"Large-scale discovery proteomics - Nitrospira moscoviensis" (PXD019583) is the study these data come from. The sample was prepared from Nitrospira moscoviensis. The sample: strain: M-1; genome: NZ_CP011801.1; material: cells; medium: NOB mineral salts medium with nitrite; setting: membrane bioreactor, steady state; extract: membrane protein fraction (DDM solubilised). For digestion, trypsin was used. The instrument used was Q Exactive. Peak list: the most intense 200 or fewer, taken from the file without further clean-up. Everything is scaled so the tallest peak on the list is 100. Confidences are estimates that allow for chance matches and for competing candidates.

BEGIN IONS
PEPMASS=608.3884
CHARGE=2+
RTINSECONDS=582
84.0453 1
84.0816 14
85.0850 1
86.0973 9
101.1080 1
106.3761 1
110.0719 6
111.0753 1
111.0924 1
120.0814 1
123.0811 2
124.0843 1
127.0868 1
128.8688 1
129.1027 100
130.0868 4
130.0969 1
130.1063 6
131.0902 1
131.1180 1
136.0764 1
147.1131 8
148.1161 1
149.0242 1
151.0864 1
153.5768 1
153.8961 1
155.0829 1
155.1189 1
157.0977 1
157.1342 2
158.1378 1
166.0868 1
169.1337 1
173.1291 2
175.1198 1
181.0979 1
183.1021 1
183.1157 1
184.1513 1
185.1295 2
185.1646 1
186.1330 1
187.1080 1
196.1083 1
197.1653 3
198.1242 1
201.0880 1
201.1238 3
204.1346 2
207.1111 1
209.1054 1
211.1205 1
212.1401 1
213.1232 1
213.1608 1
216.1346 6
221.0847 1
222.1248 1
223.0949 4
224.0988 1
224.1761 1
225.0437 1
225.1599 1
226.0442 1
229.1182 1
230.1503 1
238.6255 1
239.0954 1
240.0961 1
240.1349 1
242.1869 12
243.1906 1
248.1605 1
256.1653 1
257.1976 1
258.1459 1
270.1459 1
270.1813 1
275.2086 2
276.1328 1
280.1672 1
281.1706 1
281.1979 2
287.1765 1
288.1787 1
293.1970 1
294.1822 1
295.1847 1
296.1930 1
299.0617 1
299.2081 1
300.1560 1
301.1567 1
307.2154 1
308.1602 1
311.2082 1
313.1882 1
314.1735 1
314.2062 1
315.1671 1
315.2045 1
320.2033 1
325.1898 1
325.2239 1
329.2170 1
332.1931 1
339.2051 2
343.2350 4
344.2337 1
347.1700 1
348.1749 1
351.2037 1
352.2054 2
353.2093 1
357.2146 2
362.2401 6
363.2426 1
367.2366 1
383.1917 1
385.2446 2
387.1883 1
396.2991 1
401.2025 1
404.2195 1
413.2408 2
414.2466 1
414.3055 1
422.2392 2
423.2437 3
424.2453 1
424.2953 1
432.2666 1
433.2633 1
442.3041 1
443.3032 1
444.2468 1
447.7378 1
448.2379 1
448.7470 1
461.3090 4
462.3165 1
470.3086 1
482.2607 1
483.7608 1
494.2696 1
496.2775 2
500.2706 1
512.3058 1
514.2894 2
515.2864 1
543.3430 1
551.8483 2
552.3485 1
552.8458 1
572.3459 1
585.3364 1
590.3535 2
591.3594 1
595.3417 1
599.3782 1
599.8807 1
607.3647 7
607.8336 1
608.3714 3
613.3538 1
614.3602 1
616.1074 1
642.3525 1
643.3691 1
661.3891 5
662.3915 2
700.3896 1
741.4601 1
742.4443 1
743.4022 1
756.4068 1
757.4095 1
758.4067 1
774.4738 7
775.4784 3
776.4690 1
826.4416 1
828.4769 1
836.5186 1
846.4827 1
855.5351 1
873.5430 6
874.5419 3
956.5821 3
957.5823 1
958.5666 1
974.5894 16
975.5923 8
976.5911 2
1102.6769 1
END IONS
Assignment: IKTVIAEVSKK [firm, 99%]
Elemental formula: C55H102N14O16; Theoretical neutral mass: 1214.7598 Da; Mass error: +2.0 ppm; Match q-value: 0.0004; Precursor neutral mass: 1214.762 Da
Peak identities: 129.1027 y1-H2O, 974.5894 y9, 84.0816 imm. K-NH3, 242.1869 b2, 86.0973 imm. L/I, 147.1131 y1, 975.5923 y9 isotope, 774.4738 y7, 873.5430 y8, 362.2401 y3, 130.1063 y1-H2O isotope, 661.3891 y6, 461.3090 y4, 343.2350 b3, 130.0868 y1-NH3, 775.4784 y7 isotope, 956.5821 y9-H2O, 874.5419 y8 isotope, 551.8483 y10^2+, 275.2086 y2, 413.2408 int. VIAE, 385.2446 int. TVIA, 662.3915 y6 isotope, 590.3535 y5, 976.5911 y9 2nd isotope, 325.2239 b3-H2O, 442.3041 b4, 552.3485 y10^2+ isotope, 957.5823 y9-H2O isotope, 315.2045 int. VSK, 314.1735 int. IAE, 225.1599 b2-NH3, 300.1560 int. AEV, 101.1080 imm. K, 243.1906 b2 isotope, 314.2062 int. TVI, 344.2337 y3-H2O, 599.8807 p-NH3^2+, 257.1976 y2-H2O, 363.2426 y3 isotope, 387.1883 int. AEVS, 329.2170 int. KTV, 85.0850 imm. K-NH3 isotope, 414.3055 a4, 424.2953 b4-H2O, 591.3594 y5 isotope, 462.3165 y4 isotope, 84.0453 imm. E-H2O, 599.3782 p-H2O^2+, 311.2082 int. KTV-H2O, 1102.6769 y10, 148.1161 y1 isotope, 552.8458 y10^2+ 2nd isotope, 443.3032 b4 isotope, 224.1761 b2-H2O, 444.2468 int. EVSK, 572.3459 y5-H2O, 836.5186 b8-H2O, 414.2466 int. VIAE isotope, 131.0902 y1-NH3 isotope, 855.5351 y8-H2O, 301.1567 int. AEV isotope